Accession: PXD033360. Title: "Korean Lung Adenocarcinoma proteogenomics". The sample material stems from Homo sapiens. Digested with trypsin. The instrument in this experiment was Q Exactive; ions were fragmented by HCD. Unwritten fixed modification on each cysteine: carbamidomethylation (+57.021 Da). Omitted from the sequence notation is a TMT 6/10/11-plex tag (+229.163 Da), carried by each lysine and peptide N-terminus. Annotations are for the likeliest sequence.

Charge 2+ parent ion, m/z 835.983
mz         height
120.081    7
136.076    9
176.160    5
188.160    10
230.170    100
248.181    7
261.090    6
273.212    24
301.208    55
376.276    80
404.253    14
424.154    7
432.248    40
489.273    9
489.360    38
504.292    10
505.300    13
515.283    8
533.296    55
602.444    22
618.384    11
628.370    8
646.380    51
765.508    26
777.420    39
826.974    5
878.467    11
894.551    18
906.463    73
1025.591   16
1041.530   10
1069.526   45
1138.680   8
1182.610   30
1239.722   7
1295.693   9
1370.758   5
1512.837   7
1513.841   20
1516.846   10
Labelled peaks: y1 = 376.276; y2 = 489.360; y3 = 602.444; y4 = 765.508; y5 = 894.551; y6 = 1025.591; y7 = 1138.680; y8 = 1239.722; y9 = 1370.758; b1 = 301.208; b2 = 432.248; b3 = 533.296; b4 = 646.380; b5 = 777.420; b6 = 906.463; b7 = 1069.526; b8 = 1182.610; b9 = 1295.693; y6-H2O^2+ = 504.292; b3-H2O = 515.283; b4-H2O = 628.370; a1 = 273.212; a2 = 404.253; a3 = 505.300; a4 = 618.384; a6 = 878.467; a7 = 1041.530; precursor-H2O^2+ = 826.974; int(ME) = 261.090; int(MEY) = 424.154; imm(Y) = 136.076; cleaved tag = 230.170
Peptide: AMTLMEYLIK (prob. 0.99)